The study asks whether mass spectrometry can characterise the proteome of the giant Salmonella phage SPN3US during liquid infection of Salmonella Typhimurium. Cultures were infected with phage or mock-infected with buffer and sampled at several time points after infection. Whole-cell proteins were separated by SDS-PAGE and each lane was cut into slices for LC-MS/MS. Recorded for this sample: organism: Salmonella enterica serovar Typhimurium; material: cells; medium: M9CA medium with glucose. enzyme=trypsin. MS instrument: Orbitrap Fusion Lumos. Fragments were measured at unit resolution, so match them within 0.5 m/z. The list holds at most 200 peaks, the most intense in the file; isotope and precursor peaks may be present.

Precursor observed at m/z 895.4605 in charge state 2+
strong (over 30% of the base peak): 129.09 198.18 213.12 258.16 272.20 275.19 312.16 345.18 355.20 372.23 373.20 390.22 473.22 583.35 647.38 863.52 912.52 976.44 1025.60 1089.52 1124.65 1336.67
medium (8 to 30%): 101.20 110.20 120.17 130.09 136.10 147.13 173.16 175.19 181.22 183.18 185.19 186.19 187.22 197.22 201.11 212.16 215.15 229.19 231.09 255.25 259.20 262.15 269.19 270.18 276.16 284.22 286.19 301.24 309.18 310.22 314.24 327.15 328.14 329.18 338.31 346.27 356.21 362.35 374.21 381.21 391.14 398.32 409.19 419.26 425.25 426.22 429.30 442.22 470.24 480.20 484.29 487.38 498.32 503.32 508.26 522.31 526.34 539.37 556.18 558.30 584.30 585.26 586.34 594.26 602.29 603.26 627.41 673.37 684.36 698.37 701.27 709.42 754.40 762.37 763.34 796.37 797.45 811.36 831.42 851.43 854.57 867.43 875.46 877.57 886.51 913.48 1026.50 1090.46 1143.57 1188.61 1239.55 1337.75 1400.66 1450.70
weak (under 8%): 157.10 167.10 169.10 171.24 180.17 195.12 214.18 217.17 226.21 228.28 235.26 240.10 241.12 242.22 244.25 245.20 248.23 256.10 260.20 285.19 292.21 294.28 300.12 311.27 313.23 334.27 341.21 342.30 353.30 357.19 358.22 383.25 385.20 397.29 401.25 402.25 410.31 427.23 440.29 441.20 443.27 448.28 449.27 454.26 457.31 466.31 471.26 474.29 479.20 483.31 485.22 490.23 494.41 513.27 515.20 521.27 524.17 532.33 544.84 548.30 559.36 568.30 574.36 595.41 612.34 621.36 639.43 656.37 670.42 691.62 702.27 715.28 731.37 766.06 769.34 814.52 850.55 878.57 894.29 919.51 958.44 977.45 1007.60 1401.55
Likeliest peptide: KFNPDVLTLDVEM(ox)PR
Match confidence: very strong, 99%
Modifications: oxidation on M13 | Molecular formula: C79H128N20O25S | Calculated mass: 1788.9080 Da | Precursor error: -0.9 ppm | Explained intensity: 28% | Neutral mass: 1788.906 Da
Peak annotations: 101.20 = a1, 120.17 = Imm-F, 157.10 = y1-H2O, 175.19 = y1, 248.23 = a2, 258.16 = b2-H2O, 272.20 = y2, 276.16 = b2, 372.23 = b3-H2O, 373.20 = b3-NH3, 374.21 = b3-NH3 13C, 390.22 = b3, 391.14 = b3 13C, 401.25 = y3-H2O, 419.26 = y3, 470.24 = b4-NH3, 487.38 = b4, 548.30 = y4, 574.36 = a5, 602.29 = b5, 603.26 = b5 13C, 647.38 = y5, 673.37 = a6, 684.36 = b6-NH3, 701.27 = b6 or y12²⁺, 762.37 = y6, 763.34 = y6 13C, 796.37 = b7-H2O, 797.45 = b7-NH3, 814.52 = b7, 831.42 = y14²⁺, 875.46 = y7, 886.51 = prec-H2O²⁺, 958.44 = y8-H2O, 976.44 = y8, 977.45 = y8 13C, 1089.52 = y9, 1090.46 = y9 13C, 1143.57 = b10, 1188.61 = y10, 1400.66 = y12, 1401.55 = y12 13C